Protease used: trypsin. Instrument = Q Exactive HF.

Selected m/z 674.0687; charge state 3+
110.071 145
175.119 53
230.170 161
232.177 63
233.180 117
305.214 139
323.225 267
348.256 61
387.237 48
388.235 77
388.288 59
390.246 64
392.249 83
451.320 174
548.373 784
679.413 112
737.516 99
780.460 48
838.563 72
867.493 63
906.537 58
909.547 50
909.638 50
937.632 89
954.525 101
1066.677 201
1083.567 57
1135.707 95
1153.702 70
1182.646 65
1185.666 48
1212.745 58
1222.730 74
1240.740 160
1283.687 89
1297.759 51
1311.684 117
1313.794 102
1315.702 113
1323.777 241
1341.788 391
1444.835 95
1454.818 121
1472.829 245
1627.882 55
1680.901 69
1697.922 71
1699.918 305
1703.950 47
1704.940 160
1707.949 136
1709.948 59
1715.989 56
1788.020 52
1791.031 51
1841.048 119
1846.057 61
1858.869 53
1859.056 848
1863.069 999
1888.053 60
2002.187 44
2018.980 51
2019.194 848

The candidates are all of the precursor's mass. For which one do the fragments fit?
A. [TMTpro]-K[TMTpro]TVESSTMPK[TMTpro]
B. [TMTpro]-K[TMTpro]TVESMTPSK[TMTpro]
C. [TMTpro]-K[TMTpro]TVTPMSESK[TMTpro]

Option A.

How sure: secure, 99%
Interpreted peaks: 305.214 (cleaved tag), 451.320 (y1), 548.373 (y2), 679.413 (y3), 737.516 (b1), 780.460 (y4), 838.563 (b2), 867.493 (y5), 909.638 (a3), 937.632 (b3), 954.525 (y6), 1066.677 (b4), 1083.567 (y7), 1135.707 (b5-H2O), 1153.702 (b5), 1182.646 (y8), 1212.745 (a6), 1222.730 (b6-H2O), 1240.740 (b6), 1283.687 (y9), 1313.794 (a7), 1323.777 (b7-H2O), 1341.788 (b7), 1444.835 (a8), 1454.818 (b8-H2O), 1472.829 (b8)